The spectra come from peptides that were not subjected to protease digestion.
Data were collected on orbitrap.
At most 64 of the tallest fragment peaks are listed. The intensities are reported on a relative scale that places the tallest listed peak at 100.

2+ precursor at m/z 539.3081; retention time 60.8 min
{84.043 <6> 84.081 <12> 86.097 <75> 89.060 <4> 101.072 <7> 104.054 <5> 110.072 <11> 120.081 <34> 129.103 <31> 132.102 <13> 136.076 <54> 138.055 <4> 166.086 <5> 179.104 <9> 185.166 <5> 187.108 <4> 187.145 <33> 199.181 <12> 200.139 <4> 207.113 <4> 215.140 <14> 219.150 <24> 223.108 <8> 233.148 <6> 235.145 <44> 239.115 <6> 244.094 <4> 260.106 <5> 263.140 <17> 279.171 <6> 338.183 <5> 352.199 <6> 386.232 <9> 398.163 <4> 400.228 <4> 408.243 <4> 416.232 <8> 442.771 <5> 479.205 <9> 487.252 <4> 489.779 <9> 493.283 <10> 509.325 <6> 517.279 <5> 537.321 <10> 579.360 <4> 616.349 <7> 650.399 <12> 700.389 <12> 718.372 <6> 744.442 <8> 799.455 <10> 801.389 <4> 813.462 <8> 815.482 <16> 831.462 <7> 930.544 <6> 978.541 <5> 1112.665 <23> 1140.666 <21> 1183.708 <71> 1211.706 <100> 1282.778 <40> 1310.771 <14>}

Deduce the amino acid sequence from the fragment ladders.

The precursor m/z of 539.3081 at charge 2+ translates to a neutral mass of 1076.602 Da.

Here is the y series, read from the C-terminus and starting from water plus a proton (19.018):
y1 166.086: +147.068 = F
y2 279.171: +113.085 = L/I
y3 416.232: +137.061 = H
y4 517.279: +101.047 = T
y5 616.349: +99.070 = V
y6 744.442: +128.093 = K
y7 815.482: +71.040 = A
y8 978.541: +163.059 = Y
Between the last y ion and the whole peptide (MH+): 99.07 = V

b-ion ladder, read starting at the N-terminus, from a single proton (1.007):
b2 263.140: +262.133 = perhaps V + Y (order unknown)
b ion 799.455: +536.315 = a gap, not read here
Delta mass, final b ion to full peptide (MH+ minus water): 260.14 = perhaps F + L/I (order unknown)

The matched peptide is VYAKVTHLF, calculated mass 1076.602 Da. Caveat: nothing in these steps tells L from I.

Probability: 99%
Marked peaks:
166.086 → y1
279.171 → y2
416.232 → y3
517.279 → y4
616.349 → y5
744.442 → y6
815.482 → y7
408.243 → y7^2
978.541 → y8
489.779 → y8^2
263.140 → b2
799.455 → b7
400.228 → b7^2
235.145 → a2
338.183 → int. VTH
352.199 → int. THL
84.081 → immonium K-NH3
86.097 → immonium L/I
110.072 → immonium H
120.081 → immonium F
136.076 → immonium Y